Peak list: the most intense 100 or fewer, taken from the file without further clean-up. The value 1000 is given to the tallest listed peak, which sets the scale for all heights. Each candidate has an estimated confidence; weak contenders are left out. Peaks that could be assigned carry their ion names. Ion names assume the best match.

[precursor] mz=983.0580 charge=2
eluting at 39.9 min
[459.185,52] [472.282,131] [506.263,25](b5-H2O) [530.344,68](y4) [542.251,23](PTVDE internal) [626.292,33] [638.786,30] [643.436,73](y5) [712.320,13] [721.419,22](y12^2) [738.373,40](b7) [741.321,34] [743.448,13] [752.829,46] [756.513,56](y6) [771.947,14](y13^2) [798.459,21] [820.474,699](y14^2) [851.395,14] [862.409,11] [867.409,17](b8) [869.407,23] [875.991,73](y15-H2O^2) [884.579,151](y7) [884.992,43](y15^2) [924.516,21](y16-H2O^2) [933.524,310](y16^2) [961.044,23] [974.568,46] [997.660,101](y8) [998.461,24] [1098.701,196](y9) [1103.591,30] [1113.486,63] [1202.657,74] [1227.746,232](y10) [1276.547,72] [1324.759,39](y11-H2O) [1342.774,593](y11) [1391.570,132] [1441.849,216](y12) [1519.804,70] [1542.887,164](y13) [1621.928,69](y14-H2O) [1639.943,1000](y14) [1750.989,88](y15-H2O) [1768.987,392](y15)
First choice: VPEPTVDETIQILK(cam)GLR
Est. probability: 70%
Close rivals: anything else - 30%
Observed mass: 1964.101 Da

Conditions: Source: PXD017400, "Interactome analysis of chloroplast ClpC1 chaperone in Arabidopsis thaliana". Organism(s): Arabidopsis thaliana. The sample: material: rosette leaf, StrepTactin affinity eluate. Digestion was done with trypsin. Instrument of acquisition: Q Exactive.